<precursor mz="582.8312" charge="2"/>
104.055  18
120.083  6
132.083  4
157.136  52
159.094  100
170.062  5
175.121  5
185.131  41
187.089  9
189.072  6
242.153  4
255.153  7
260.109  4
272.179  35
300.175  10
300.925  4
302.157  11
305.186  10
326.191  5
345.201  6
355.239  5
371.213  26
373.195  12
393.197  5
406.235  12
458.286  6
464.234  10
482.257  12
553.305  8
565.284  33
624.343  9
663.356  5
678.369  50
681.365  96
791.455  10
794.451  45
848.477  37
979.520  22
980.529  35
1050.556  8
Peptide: ALWIGAFTGTK [99%]
Modifications: none | Elemental formula: C56H85N13O14 | Calculated monoisotopic mass: 1163.6339 Da | Precursor mass error: +12.0 ppm | Share of listed intensity explained: 64% | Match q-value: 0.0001 | Measured neutral mass: 1163.648 Da
Interpreted peaks: 305.186 (y3), 406.235 (y4), 553.305 (y5), 624.343 (y6), 681.365 (y7), 794.451 (y8), 980.529 (y9), 185.131 (b2), 371.213 (b3), 663.356 (y7-H2O), 482.257 (y9-NH3²⁺), 157.136 (a2), 242.153 (internal IGA), 272.179 (internal LW-CO), 300.175 (internal LW), 120.083 (Imm-F), 159.094 (Imm-W)

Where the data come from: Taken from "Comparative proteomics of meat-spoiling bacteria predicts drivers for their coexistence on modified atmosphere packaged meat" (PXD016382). Recorded for this sample: material: bacterial cells; medium: meat simulation medium; time: exponential growth phase. Proteins were subjected to digestion with trypsin. Spectra were acquired by HCD fragmentation; the instrument was Q Exactive HF-X.